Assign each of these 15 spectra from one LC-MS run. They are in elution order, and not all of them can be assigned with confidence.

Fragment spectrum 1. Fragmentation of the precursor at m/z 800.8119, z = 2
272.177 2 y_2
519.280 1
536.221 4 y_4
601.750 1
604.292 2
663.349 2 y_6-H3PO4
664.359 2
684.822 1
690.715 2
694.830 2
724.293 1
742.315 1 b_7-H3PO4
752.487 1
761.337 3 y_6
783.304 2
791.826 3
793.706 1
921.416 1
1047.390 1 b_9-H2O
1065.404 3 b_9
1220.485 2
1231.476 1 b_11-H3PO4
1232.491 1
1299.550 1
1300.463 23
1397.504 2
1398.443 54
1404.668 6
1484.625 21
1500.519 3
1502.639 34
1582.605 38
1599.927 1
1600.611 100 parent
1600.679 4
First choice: ERDGQSS[Phospho]PQPS[Phospho]PR - moderate, 70%; or ERDGQS[Phospho]SPQPS[Phospho]PR - very weak, 20%

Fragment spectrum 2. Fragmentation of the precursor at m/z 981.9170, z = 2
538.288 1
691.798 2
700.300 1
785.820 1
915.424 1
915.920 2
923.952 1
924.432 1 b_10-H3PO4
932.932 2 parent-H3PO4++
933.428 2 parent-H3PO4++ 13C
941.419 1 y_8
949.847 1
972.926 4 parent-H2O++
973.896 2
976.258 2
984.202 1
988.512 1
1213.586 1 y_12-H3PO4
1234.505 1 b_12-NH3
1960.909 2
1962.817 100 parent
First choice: TPASKS[Phospho]PSEGQTATTS[Phospho]PR - very weak, 20%; or T[Phospho]PASKSPSEGQTATTS[Phospho]PR - very weak, 20%; or TPAS[Phospho]KSPSEGQTATTS[Phospho]PR - very weak, 5%

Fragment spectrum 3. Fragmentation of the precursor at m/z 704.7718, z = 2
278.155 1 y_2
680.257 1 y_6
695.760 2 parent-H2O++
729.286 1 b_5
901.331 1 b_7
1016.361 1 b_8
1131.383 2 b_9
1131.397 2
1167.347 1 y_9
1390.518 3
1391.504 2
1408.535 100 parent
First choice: KIY[Phospho]EDGDDDMK - strong, 90%

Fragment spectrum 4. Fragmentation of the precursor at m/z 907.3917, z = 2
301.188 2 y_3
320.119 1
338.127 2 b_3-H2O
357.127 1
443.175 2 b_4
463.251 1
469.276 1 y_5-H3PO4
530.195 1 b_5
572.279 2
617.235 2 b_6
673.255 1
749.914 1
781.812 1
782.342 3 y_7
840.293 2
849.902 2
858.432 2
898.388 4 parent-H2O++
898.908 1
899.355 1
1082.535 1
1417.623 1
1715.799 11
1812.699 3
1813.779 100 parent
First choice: MSHSSSGSASLSQVS[Phospho]PGK - strong, 85%

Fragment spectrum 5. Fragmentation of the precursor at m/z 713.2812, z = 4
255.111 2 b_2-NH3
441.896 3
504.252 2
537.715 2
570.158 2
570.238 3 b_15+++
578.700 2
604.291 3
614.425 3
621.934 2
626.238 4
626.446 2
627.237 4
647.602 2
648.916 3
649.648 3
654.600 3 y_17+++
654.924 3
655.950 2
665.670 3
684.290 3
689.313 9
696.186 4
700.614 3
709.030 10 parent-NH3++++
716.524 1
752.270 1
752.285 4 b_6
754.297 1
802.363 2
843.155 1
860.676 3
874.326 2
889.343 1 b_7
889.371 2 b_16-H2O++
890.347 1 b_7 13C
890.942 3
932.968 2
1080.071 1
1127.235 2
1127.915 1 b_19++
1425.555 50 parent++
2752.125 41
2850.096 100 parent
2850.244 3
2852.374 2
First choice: DRDYSDHPSGGSYRDSY[Phospho]ESYGNSR - very weak, 25%; or DRDYSDHPSGGSY[Phospho]RDSYESYGNSR - very weak, 10%; or DRDYSDHPSGGSYRDSYESY[Phospho]GNSR - very weak, 5%; or DRDYSDHPS[Phospho]GGSYRDSYESYGNSR - very weak, 5%

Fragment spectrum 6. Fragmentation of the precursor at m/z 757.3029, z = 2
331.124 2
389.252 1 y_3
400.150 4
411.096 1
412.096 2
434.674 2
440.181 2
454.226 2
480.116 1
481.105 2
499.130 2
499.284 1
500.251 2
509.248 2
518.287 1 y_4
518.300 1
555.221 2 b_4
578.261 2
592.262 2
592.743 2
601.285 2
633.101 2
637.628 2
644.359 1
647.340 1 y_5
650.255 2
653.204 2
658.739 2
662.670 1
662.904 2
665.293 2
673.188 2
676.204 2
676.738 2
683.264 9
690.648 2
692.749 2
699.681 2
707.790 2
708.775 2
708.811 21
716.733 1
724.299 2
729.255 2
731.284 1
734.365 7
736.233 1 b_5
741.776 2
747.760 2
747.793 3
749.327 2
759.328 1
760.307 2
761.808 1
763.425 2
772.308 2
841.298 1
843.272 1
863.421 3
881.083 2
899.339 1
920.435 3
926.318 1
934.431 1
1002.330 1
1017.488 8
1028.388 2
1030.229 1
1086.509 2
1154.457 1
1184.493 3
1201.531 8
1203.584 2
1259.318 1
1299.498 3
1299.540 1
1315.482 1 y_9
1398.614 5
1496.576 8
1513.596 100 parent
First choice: TPY[Phospho]LT[Phospho]MEEITR - moderate, 75%; or T[Phospho]PYLT[Phospho]MEEITR - very weak, 10%

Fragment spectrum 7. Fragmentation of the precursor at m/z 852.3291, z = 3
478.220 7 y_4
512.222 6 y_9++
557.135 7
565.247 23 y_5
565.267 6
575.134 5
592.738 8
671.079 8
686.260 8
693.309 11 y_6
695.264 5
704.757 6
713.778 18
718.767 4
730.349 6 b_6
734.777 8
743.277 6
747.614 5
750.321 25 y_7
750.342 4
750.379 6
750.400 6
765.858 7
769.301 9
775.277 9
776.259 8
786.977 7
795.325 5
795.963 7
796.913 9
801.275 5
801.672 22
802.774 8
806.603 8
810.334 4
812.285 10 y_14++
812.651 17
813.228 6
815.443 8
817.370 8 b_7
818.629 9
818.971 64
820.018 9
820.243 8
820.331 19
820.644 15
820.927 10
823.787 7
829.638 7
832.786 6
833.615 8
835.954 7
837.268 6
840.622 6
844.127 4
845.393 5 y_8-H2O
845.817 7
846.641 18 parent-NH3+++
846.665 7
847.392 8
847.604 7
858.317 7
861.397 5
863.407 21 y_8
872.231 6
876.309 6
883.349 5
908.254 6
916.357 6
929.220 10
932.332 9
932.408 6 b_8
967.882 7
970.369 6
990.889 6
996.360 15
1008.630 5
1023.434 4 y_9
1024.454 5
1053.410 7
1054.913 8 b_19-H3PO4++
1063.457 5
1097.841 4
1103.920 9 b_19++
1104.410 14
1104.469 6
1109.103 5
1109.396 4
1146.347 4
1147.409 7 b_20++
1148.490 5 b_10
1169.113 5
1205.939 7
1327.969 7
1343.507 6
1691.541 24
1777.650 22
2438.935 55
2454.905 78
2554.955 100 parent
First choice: ERDSELSDTDS[Phospho]GC[Carbamidomethyl]C[Carbamidomethyl]LGQSESDK - moderate, 80%; or ERDSELSDT[Phospho]DSGC[Carbamidomethyl]C[Carbamidomethyl]LGQSESDK - very weak, 15%

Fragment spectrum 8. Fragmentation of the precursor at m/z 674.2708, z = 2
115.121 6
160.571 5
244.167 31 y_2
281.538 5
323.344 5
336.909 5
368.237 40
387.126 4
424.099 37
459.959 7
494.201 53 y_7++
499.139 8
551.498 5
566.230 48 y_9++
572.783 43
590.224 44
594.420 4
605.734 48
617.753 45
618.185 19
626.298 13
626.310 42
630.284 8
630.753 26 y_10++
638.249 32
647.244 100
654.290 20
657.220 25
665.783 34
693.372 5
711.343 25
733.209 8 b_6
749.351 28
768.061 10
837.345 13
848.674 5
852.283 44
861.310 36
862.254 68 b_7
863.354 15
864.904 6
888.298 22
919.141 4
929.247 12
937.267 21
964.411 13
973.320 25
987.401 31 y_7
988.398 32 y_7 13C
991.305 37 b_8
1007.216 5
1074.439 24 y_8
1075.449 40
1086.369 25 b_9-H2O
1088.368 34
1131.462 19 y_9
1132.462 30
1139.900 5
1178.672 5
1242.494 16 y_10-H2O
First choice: SEGSEY[Phospho]EEIPK - weak, 50%; or SEGSEY[Phospho]EELPK - weak, 50%

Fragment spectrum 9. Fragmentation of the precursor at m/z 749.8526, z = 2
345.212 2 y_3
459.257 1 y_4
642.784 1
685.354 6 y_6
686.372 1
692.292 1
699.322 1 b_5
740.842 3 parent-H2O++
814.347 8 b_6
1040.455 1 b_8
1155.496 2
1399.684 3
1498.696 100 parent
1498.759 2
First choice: VRY[Phospho]SLDPENPTK - moderate, 80%; or VRYS[Phospho]LDPENPTK - very weak, 5%

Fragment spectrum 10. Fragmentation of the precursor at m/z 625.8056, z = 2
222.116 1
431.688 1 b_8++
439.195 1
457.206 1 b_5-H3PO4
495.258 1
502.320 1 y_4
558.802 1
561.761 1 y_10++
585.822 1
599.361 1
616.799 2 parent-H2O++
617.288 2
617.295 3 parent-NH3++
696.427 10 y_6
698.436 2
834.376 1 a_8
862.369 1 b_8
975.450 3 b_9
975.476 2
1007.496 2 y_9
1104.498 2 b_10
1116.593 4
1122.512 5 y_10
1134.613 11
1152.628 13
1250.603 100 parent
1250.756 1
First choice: KDGSS[Phospho]PPLLEK - moderate, 70%; or KDGS[Phospho]SPPLLEK - very weak, 25%

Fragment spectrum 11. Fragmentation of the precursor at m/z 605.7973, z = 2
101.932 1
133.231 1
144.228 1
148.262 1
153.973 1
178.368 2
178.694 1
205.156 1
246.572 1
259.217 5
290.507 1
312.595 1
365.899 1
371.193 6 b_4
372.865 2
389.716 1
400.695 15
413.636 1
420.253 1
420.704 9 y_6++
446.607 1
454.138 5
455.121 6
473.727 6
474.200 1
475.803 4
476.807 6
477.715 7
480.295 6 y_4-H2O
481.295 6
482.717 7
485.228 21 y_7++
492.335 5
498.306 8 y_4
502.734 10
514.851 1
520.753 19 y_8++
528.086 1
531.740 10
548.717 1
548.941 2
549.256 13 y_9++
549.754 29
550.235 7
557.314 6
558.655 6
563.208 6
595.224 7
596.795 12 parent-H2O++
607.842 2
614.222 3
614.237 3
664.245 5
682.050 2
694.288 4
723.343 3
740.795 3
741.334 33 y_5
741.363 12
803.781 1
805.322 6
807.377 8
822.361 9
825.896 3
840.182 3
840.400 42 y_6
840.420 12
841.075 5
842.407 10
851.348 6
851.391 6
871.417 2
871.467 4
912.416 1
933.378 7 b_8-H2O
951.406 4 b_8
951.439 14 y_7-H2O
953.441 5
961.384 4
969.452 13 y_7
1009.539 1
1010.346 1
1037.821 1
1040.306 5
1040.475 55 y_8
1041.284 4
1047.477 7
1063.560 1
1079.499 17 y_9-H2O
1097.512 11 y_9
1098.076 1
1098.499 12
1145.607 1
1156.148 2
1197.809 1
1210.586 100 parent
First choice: LGAEVY[Phospho]HTLK - very strong, 99%

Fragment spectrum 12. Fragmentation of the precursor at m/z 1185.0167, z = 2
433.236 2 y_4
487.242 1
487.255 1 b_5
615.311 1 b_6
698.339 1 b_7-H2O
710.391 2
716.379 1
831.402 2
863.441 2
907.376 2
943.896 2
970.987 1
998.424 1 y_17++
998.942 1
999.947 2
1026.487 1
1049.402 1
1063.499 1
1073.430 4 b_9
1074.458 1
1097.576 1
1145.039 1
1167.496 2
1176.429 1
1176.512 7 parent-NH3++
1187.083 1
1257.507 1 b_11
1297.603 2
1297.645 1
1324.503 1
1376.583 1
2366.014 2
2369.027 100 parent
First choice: SSAQLQTNY[Phospho]PSSDNSLYTNAK - moderate, 65%; or SSAQLQTNYPS[Phospho]SDNSLYTNAK - very weak, 5%; or SSAQLQTNYPSSDNS[Phospho]LYTNAK - very weak, 5%

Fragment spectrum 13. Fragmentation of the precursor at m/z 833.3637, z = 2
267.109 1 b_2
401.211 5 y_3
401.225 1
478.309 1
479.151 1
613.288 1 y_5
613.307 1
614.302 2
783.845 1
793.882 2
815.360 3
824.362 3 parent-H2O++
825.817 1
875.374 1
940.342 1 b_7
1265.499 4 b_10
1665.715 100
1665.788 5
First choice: HELSTEY[Phospho]IPDPER - moderate, 75%; or HELS[Phospho]TEYIPDPER - very weak, 10%

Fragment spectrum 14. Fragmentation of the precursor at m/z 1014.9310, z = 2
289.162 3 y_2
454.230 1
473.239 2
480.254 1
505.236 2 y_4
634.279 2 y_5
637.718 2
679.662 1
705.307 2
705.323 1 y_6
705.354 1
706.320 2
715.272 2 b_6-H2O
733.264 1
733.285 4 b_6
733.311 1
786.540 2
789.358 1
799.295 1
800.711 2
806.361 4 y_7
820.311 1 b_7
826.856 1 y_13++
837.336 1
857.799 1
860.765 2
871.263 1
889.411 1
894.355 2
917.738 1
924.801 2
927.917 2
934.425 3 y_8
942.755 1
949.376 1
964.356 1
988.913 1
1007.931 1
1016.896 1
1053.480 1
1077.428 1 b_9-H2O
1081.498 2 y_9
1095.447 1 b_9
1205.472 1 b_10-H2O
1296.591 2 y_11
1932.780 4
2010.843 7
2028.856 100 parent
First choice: STSTLY[Phospho]SQFQTAESENR - very strong, 98%

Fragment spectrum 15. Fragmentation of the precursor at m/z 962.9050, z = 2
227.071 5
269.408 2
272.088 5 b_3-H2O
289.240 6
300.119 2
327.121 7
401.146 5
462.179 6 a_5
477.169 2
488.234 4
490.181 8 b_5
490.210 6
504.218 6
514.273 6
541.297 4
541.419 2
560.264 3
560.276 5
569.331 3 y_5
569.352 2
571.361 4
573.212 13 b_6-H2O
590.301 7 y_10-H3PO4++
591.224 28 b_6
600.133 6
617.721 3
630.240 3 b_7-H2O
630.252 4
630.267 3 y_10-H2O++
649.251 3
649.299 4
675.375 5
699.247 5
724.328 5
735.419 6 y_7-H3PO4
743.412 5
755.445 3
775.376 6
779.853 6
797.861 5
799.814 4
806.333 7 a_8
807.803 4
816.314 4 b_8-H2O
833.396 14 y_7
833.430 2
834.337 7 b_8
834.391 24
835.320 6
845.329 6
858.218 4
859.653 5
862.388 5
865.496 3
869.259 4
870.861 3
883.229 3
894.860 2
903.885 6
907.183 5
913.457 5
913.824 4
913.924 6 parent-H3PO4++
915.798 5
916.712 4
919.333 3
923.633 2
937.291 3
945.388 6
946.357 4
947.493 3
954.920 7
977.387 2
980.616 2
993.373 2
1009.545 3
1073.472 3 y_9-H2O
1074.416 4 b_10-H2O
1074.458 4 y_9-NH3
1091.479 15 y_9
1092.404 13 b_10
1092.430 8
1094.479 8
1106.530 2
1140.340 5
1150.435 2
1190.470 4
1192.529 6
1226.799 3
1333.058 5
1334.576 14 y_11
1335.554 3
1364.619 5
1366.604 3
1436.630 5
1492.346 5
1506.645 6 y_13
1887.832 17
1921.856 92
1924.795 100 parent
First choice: DSSEATGWEEPS[Phospho]PPSIR - moderate, 65%; or DSSEATGWEEPSPPS[Phospho]IR - very weak, 25%

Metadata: Organism of origin: Homo sapiens. Sample details: strain: HEK293T; material: cell lysate; extract: TiO2 phosphopeptide enrichment. Enzymatic digestion was performed using trypsin.